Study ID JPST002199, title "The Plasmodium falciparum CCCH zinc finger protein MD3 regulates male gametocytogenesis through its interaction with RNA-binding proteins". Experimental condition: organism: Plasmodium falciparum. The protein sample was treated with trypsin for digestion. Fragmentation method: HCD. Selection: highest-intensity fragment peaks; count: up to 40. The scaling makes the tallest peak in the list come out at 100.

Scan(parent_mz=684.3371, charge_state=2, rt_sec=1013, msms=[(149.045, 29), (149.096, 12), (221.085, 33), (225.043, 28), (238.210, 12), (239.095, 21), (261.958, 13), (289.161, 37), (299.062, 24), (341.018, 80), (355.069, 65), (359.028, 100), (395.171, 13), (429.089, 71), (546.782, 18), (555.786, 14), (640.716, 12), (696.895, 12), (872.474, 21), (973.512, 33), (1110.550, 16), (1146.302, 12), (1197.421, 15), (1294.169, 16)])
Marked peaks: y2 at 289.16 | y7 at 872.47 | y8 at 973.51 | y9 at 1110.55 | y9^2 at 555.79 | b3 at 395.17 | y9-H2O^2 at 546.78
Match: EQHTNQLIDNR [very likely]
Modifications: none | Molecular formula: C55H90N20O21 | Monoisotopic mass: 1366.6589 Da | Intensity explained: 22% | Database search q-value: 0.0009 | Order taken from the database: E1-Q2, N5-D9, N10-R11